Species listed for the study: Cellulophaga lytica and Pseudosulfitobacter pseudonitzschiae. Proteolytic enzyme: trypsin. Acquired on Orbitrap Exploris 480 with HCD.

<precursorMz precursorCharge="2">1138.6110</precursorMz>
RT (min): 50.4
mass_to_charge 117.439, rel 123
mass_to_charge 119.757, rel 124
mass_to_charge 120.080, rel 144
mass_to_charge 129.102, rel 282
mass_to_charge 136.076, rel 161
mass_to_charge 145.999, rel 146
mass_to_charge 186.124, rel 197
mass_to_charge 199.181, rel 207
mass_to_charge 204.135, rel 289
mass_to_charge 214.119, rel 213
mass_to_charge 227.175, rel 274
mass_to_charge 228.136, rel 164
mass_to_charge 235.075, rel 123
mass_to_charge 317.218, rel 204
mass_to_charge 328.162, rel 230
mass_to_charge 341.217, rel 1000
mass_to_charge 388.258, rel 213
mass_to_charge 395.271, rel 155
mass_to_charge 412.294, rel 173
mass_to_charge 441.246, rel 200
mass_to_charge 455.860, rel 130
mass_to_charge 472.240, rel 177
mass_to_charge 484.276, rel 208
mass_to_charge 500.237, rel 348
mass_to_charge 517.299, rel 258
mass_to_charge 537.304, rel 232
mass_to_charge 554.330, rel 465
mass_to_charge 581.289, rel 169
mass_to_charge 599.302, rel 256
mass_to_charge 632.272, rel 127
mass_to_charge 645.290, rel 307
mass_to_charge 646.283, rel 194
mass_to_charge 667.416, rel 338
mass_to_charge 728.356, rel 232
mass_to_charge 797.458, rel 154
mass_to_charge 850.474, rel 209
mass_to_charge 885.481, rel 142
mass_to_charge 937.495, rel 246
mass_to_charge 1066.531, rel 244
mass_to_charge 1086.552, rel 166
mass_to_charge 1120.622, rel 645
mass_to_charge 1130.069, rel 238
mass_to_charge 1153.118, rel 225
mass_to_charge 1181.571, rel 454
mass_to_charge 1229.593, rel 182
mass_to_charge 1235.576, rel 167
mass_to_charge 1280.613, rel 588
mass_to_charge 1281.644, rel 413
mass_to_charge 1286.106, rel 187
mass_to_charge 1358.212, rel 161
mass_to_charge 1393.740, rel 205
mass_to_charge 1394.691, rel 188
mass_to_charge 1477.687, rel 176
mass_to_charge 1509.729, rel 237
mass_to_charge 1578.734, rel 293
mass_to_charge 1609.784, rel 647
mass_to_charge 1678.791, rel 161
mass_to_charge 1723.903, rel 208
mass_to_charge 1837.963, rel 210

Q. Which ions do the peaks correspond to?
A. b3 = 341.22; y15 = 1609.78; y12 = 1280.61; b5 = 554.33; y11 = 1181.57; b6 = 667.42; y2 = 204.14; y1-H2O = 129.10; b2 = 227.18; y5 = 517.30; y9 = 937.50; y10 = 1066.53; parent-NH3^2 = 1130.07; b5-NH3 = 537.30; int NVN = 328.16; y4 = 388.26; int NV = 214.12; y8 = 850.47; a2 = 199.18; y13 = 1393.74; y3 = 317.22; int INVN = 441.25; y2-H2O = 186.12; int IN = 228.14; Y immonium = 136.08

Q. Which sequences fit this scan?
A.
1. LINVNITDIVDESGYIEALGK | 99%

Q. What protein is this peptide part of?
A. Band 7 protein (Celly_1033, F0REQ7, Cellulophaga lytica), residues 180 to 200.

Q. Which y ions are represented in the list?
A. y2, y3, y4, y5, y8, y9, y10, y11, y12, y13 and y15.

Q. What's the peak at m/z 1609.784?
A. m/z 1609.784 is identified as y15, representing the last 15 residues (TDIVDESGYIEALGK), charge 1+.

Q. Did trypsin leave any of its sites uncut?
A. The peptide contains none.